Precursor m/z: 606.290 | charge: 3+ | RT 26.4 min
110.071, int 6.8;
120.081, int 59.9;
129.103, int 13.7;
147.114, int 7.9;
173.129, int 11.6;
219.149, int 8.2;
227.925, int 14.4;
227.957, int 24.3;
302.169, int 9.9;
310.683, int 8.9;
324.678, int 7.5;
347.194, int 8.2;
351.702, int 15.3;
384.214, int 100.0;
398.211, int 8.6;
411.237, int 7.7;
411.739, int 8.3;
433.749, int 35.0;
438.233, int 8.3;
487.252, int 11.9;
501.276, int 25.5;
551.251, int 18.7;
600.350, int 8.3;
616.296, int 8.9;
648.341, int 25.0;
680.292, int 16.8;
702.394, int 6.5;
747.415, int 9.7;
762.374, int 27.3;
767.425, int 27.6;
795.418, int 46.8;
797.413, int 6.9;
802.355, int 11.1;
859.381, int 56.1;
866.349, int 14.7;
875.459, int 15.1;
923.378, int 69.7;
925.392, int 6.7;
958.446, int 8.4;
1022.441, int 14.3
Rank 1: RKTDFFVGGEEGM(ox)AEK
Confidence in the match: confident
Other contenders: none
Formula: C78H121N21O27S | Calculated mass: 1815.8461 Da | Matched intensity: 58% | Bond coverage: 9 of 15 | Stretches of unproven order: R1-D4, G9-E10, G12-M13, A14-E15
Peak assignments:
147.11 → y1
347.19 → y3
551.25 → y5
680.29 → y6
866.35 → y8
923.38 → y9
1022.44 → y10
501.28 → b4
648.34 → b5
324.68 → b5²⁺
795.42 → b6
398.21 → b6²⁺
129.10 → y1-H2O
487.25 → y5-CH4SO
616.30 → y6-CH4SO
802.36 → y8-CH4SO
859.38 → y9-CH4SO
958.45 → y10-CH4SO
767.43 → a6
120.08 → imm F

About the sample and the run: Species in the dataset: Mus musculus and Heterocephalus glaber. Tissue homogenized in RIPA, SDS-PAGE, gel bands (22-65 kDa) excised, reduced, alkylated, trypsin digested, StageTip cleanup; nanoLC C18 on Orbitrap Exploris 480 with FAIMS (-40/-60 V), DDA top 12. Experimental condition: extract: in-gel tryptic digest. Proteins were digested with trypsin. For these measurements the instrument was Orbitrap Exploris 480 and fragmentation was done by HCD.